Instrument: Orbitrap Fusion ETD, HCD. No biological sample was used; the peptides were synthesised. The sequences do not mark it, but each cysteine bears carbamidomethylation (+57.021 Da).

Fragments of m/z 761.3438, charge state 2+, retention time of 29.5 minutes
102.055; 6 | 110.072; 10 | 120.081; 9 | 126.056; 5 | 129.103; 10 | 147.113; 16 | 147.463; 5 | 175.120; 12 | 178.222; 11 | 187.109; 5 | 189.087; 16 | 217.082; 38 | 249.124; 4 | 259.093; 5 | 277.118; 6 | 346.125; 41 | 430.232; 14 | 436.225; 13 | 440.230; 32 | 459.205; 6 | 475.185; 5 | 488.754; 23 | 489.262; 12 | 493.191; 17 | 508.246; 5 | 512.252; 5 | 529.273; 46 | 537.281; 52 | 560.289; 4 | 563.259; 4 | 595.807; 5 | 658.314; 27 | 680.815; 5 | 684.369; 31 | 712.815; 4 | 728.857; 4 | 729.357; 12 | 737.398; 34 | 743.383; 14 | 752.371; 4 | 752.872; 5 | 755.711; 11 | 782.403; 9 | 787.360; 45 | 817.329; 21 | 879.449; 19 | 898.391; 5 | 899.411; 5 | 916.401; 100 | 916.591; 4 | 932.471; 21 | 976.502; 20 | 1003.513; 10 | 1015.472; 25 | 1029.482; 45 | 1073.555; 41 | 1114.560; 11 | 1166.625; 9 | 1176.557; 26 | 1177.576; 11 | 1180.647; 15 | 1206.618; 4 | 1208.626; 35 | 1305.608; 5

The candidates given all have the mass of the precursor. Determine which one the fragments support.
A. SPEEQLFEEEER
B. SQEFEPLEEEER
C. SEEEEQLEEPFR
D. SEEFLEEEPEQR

(D)

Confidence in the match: very high
Peak annotations: imm E 102.06 | imm F 120.08 | y1 175.12 | a2 189.09 | b2 217.08 | int(EF-CO) 249.12 | int(EE) 259.09 | int(EF) 277.12 | b3 346.13 | b4-H2O 475.19 | b4 493.19 | y4-NH3 512.25 | y4 529.27 | y5 658.31 | y6 787.36 | y7-H2O 898.39 | y7 916.40 | y8 1029.48 | y9 1176.56 | y9 13C 1177.58 | y10 1305.61